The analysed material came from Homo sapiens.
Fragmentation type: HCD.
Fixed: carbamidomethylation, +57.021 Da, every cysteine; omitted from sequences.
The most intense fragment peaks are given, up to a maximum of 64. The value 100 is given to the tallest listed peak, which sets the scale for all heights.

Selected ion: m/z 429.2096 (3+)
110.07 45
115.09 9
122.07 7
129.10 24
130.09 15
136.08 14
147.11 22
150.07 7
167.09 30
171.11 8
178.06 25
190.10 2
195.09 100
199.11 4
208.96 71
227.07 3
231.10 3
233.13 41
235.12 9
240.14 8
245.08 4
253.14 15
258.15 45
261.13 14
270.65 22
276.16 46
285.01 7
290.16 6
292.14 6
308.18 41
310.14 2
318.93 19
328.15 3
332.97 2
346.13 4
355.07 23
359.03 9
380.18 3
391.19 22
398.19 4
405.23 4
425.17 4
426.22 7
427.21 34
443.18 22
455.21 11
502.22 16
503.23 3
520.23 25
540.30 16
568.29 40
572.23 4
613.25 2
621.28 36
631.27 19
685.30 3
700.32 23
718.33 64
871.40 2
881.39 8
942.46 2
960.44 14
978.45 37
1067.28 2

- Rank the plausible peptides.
  IGHPYPTEDEK - confident, 99%

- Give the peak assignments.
  147.11 [y1], 276.16 [y2], 391.19 [y3], 520.23 [y4], 621.28 [y5], 718.33 [y6], 881.39 [y7], 978.45 [y8], 171.11 [b2], 308.18 [b3], 405.23 [b4], 568.29 [b5], 129.10 [y1-H2O], 130.09 [y1-NH3], 258.15 [y2-H2O], 502.22 [y4-H2O], 700.32 [y6-H2O], 960.44 [y8-H2O], 290.16 [b3-H2O], 540.30 [a5], 167.09 [internal GH-CO], 195.09 [internal GH], 199.11 [internal PT], 227.07 [internal ED-H2O], 231.10 [internal TE], 233.13 [internal PY-CO], 235.12 [internal HP], 245.08 [internal ED], 261.13 [internal PY], 292.14 [internal GHP], 310.14 [internal PTE-H2O], 328.15 [internal PTE], 346.13 [internal TED], 398.19 [internal HPY], 443.18 [internal PTED], 455.21 [internal GHPY], 572.23 [internal PTEDE], 110.07 [imm H], 136.08 [imm Y]

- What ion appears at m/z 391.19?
  Identity of m/z 391.19: y3 - the last 3 residues (DEK), charge 1+.